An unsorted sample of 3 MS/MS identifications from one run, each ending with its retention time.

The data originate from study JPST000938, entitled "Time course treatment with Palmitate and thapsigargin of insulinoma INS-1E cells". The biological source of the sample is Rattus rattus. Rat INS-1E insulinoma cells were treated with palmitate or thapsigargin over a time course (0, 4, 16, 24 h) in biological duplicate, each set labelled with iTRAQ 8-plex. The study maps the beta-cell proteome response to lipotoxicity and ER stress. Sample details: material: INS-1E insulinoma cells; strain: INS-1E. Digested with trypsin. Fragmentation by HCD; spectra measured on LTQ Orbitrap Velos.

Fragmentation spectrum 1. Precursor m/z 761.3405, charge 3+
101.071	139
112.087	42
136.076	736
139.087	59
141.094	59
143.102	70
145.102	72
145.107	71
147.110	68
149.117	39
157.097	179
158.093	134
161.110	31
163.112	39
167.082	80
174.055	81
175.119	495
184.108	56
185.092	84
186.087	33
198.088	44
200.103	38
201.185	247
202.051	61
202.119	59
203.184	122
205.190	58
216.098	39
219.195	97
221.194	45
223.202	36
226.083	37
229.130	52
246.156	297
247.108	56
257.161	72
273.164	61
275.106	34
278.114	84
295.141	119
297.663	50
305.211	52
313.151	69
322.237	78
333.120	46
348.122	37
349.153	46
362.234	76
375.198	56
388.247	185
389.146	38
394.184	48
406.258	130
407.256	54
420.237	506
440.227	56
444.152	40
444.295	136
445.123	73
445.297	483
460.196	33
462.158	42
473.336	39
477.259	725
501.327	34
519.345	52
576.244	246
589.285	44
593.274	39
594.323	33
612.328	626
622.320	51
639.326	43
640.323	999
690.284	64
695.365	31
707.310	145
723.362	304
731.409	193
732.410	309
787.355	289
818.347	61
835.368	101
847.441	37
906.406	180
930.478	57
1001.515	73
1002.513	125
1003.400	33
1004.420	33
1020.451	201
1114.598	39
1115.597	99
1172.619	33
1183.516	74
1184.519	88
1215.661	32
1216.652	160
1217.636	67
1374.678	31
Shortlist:
  (itraq8)-DGYM(ox)PSQYNAQNW(diox)EAR [highly likely, 90%]
Ions assigned: b3 at 640.32; imm Y at 136.08; b2 at 477.26; a3 at 612.33; b1 at 420.24; y1 at 175.12; b4-64 at 723.36; y2 at 246.16; b4 at 787.36; y4-17 at 576.24; y8 at 1020.45; y7 at 906.41; int PS-28 at 157.10; y5 at 707.31; imm Q at 101.07; y1-17 at 158.09; int PSQ-18 at 295.14; y6 at 835.37; y9+i at 1184.52; int YN at 278.11; int PS at 185.09; int PS-18 at 167.08; y9 at 1183.52; int PSQ at 313.15; y5-17 at 690.28; y6-17 at 818.35; y3 at 375.20; tag ion at 305.21; y2-17 at 229.13; b3-18 at 622.32; int YNA at 349.15; int NW(diox) at 333.12; int SQ-18 at 198.09; int NW(diox)E at 462.16; imm R-17 at 112.09; int NW(diox)E-18 at 444.15; y4 at 593.27; int SQ at 216.10; int AQ at 200.10; int W(diox)E at 348.12; int NA at 186.09
Eluted at 48.1 min

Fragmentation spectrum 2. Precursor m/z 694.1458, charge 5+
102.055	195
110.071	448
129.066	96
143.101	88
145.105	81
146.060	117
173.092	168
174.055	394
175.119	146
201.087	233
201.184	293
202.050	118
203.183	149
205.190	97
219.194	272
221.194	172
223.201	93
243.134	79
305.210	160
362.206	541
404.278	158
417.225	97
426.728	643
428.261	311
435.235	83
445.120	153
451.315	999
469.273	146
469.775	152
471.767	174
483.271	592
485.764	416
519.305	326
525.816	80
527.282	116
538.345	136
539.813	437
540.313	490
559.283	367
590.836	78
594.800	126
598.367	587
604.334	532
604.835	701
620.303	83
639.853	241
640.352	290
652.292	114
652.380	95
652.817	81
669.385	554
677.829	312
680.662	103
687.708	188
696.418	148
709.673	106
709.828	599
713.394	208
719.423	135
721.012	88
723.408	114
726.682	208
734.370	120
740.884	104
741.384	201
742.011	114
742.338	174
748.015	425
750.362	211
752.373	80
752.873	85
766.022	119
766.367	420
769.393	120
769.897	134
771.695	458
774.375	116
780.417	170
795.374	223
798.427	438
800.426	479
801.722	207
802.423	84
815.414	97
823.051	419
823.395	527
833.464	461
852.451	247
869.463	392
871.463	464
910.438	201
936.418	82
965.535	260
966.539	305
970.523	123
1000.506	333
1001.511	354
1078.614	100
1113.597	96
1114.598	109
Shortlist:
  (itraq8)-VDTVNHM(ox)ADDLINSGHSDAATIAEW(diox)K(itraq8) [highly likely, 90%]
Ions assigned: y1 at 451.32; y8-18^2+i at 604.84; b10^2 at 709.83; y2 at 669.39; y8-18^2 at 604.33; b5 at 833.46; b19^3 at 771.70; imm H at 110.07; y3 at 798.43; b18^3 at 748.02; b11^2 at 766.37; b6^2 at 485.76; y4 at 869.46; b7^2 at 559.28; b2 at 519.31; int AE at 201.09; b20^3 at 795.37; imm E at 102.06; y3-18 at 780.42; int AT at 173.09; tag ion at 305.21; b1 at 404.28; b4 at 719.42; b8^2 at 594.80; b6 at 970.52; y11-17^2 at 774.38; b17^3 at 709.67; b16^3 at 680.66; y4^2 at 435.24
Eluted at 68.9 min

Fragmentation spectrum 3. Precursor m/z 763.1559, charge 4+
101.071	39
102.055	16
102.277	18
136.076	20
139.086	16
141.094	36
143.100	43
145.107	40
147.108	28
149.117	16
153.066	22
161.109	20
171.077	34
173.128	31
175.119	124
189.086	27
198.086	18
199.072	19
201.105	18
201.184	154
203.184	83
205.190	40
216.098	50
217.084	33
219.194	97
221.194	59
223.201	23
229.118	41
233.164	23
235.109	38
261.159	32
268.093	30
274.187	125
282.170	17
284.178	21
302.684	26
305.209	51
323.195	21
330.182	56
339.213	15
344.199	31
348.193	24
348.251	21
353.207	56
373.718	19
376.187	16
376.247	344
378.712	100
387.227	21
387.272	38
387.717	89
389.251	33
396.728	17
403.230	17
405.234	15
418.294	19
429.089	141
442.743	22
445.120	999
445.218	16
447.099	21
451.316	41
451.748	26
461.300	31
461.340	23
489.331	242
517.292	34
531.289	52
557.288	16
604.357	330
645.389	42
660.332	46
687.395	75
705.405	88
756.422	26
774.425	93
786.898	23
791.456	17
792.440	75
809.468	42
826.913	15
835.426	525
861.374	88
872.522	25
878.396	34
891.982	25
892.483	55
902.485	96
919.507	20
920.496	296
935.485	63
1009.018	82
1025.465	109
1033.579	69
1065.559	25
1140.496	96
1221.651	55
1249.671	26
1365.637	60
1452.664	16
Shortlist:
  (itraq8)-AIDTSQLFSIPK(itraq8)DFW(diox)EQEVR [highly likely, 90%]
Ions assigned: y10^2 at 835.43; b1 at 376.25; b3 at 604.36; b6 at 920.50; b2 at 489.33; y2 at 274.19; y1 at 175.12; y7 at 1025.47; b6-18 at 902.49; y8 at 1140.50; b5-18 at 774.43; b4 at 705.41; y6-17 at 861.37; y13^2 at 1009.02; b4-18 at 687.40; b5 at 792.44; b7 at 1033.58; y12^2 at 935.49; int LFS-18 at 330.18; y4 at 531.29; tag ion at 305.21; int SQ at 216.10; y5 at 660.33; int PK(itraq8)D at 645.39; int ID at 229.12; imm Q at 101.07; int FS at 235.11; int TS-18 at 171.08; y6 at 878.40; int DT at 217.08; int LF at 261.16; int TS at 189.09; b9-18 at 1249.67; y14^2 at 1065.56; int LFS at 348.19; int LF-28 at 233.16; a2 at 461.34; y9^2 at 786.90; a1 at 348.25; int DT-18 at 199.07; int SQ-18 at 198.09; y3 at 403.23; y10^3 at 557.29; imm E at 102.06; y10-17^2 at 826.91
Eluted at 85.2 min